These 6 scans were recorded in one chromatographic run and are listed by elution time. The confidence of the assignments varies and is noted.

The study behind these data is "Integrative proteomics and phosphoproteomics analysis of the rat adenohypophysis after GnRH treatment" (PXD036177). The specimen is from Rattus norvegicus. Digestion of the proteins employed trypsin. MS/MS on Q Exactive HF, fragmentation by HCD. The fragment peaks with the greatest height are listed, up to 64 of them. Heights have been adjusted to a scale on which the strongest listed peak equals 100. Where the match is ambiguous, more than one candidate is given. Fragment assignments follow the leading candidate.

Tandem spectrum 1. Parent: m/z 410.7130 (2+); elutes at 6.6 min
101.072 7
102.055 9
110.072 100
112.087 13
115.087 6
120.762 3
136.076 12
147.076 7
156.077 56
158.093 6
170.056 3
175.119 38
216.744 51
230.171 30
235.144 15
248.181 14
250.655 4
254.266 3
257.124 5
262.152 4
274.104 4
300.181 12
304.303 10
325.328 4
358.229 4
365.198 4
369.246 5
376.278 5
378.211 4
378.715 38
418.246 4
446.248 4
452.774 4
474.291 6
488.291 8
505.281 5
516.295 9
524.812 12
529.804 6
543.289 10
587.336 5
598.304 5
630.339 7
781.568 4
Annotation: none
Leading candidate: no confident match

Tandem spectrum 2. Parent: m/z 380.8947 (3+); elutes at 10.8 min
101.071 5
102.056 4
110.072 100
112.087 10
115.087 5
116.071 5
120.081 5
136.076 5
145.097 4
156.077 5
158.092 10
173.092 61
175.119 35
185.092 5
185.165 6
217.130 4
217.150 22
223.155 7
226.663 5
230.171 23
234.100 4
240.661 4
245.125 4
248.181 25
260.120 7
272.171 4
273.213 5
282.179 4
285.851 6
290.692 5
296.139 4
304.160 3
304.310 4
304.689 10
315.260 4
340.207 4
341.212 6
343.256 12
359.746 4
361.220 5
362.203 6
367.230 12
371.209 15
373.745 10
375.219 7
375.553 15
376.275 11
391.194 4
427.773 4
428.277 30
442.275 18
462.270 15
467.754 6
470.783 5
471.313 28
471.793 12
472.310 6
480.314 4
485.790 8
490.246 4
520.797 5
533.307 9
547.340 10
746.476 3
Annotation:
- y1, 175.119
- y3, 361.220
- y4, 462.270
- y5, 533.307
- b1, 343.256
- b2, 471.313
- b3++, 304.689
- b4++, 340.207
- y1-NH3, 158.092
- y2-NH3, 245.125
- a1, 315.260
- precursor-NH3+++, 375.219
- Q immonium, 101.071
- H immonium, 110.072
- R-NH3 immonium, 112.087
- intact tag, 230.171
Leading candidate: (tmt)-IQHATVSR, 0.85
Theoretical neutral mass: 1139.6614 Da | Intensity explained: 40% | Protein's organism: Rattus norvegicus | Order not fixed by the main ion series: V6-S7

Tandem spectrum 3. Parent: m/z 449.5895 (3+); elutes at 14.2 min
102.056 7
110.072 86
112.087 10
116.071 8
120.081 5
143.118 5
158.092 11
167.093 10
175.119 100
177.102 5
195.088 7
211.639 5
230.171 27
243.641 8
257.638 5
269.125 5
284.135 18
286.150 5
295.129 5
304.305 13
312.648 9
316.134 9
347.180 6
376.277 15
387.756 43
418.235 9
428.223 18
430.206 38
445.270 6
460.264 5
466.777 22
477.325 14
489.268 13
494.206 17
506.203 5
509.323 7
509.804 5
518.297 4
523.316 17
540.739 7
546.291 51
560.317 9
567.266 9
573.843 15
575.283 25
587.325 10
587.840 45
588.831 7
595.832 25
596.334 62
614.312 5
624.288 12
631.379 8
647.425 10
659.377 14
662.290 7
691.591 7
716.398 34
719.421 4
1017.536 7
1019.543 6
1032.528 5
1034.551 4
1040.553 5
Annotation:
- y1, 376.277
- y2, 477.325
- y4, 647.425
- b2++, 257.638
- b3++, 286.150
- E immonium, 102.056
- H immonium, 110.072
- intact tag, 230.171
Leading candidate: (tmt)-M(ox)HGEGLTK(tmt), 0.90
Theoretical neutral mass: 1345.7430 Da | Intensity explained: 17% | Protein's organism: Rattus norvegicus | Order not fixed by the main ion series: M1-H2, G5-L6
Further peaks fit a co-eluting peptide: (tmt)-MGAGLGHGM(ox)DR, 3+, precursor 449.56. Ions: y1 175.119, b2 418.235, b3 489.268, y4 494.206, b4 546.291, b5 659.377, b6 716.398

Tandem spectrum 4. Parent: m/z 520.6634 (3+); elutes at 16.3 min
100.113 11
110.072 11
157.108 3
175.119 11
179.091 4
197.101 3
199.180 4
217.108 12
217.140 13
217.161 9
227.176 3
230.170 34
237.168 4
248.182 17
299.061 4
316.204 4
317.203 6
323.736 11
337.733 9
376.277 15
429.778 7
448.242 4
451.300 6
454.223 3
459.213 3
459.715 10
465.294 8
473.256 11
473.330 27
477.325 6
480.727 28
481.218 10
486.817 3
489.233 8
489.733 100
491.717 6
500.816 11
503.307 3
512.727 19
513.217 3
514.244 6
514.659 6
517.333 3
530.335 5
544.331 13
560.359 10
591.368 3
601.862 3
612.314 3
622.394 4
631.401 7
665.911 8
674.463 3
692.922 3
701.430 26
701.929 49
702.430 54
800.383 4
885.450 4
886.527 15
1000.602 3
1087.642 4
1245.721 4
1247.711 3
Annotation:
- y1, 376.277
- y2, 473.330
- y2++, 237.168
- y3, 560.359
- y4, 631.401
- y4++, 316.204
- y5, 702.430
- y7, 886.527
- y8++, 622.394
- b1, 317.203
- b2, 674.463
- b2++, 337.733
- b4++, 429.778
- b5++, 465.294
- b6++, 500.816
- b7, 1087.642
- b7++, 544.331
- precursor-H2O+++, 514.659
- intact tag, 230.170
Leading candidate: (tmt)-SK(tmt)PSAASPK(tmt), 0.90
Theoretical neutral mass: 1558.9651 Da | Intensity explained: 34% | Order not fixed by the main ion series: P3-S4

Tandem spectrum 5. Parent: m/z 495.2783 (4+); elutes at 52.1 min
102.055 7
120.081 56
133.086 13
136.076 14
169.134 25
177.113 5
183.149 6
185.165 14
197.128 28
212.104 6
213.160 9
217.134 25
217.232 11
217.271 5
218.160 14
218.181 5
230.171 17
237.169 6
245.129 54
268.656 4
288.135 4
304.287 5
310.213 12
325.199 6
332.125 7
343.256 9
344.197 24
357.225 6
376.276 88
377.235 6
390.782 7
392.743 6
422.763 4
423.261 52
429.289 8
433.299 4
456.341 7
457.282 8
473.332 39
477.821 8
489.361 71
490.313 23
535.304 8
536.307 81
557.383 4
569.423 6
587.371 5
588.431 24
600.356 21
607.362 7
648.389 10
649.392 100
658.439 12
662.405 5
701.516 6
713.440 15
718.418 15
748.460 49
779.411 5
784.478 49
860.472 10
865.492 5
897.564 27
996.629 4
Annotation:
- y1, 376.276
- y2, 473.332
- y2++, 237.169
- b1, 377.235
- b2, 490.313
- b3, 587.371
- b4, 718.418
- b5, 865.492
- F immonium, 120.081
- intact tag, 230.171
Leading candidate: (tmt)-FLPMFLSDNPNPK(tmt), 0.99
Theoretical neutral mass: 1977.0800 Da | Intensity explained: 22% | Order not fixed by the main ion series: L6-N11
Further peaks fit a co-eluting peptide: (tmt)-LQELALVLK(tmt), 3+, precursor 495.67. Ions: y2 489.361, y3 588.431, b3 600.356, y4 701.516, b4 713.440, b5 784.478, b6 897.564, b7 996.629

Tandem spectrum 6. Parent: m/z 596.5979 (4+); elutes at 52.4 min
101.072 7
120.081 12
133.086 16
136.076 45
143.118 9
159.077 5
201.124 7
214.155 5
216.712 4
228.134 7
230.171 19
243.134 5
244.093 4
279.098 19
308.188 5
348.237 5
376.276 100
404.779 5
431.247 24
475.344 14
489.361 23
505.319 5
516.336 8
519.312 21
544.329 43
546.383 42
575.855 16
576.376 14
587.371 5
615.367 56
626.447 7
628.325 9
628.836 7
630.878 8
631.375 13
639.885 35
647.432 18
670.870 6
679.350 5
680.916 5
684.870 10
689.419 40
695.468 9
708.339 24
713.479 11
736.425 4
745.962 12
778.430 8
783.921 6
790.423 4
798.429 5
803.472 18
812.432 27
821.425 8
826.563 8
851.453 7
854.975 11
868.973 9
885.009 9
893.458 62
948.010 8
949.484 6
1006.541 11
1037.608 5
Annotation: none
Leading candidate: unknown